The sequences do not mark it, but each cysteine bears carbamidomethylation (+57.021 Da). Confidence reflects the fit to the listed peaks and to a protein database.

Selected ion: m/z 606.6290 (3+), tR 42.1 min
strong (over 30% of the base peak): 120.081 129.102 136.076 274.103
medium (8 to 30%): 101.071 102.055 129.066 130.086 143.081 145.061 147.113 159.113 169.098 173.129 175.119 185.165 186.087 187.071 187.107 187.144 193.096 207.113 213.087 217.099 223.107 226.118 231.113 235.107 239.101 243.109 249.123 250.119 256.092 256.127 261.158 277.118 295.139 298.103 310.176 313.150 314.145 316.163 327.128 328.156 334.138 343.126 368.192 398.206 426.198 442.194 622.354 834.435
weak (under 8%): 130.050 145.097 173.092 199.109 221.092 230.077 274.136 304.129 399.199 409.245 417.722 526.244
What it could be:
- GANAVGYTSYPDNVVYK 99%
Mods: none
Molecular formula: C82H120N20O27
Theoretical neutral mass: 1816.8632 Da
Explained intensity: 34%
Bond coverage: 8 of 16
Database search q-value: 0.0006
What each peak is: 136.076 -> imm. Y; 129.102 -> y1-H2O+; 327.128 -> PDN internal; 101.071 -> a2+; 426.198 -> PDNV internal; 147.113 -> y1+; 834.435 -> y7+; 130.086 -> y1-NH3+; 243.109 -> b3+; 314.145 -> b4+; 129.066 -> b2+; 310.176 -> y2+; 622.354 -> y5+; 409.245 -> y3+; 417.722 -> y7++

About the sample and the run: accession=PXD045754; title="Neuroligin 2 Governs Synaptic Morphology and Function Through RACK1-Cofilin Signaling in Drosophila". Origin (species): Drosophila melanogaster. Conditions of this sample: extract: affinity pull-down. The peptides come from proteins digested with trypsin. The measurements used Q Exactive as the mass spectrometer and HCD for fragmentation.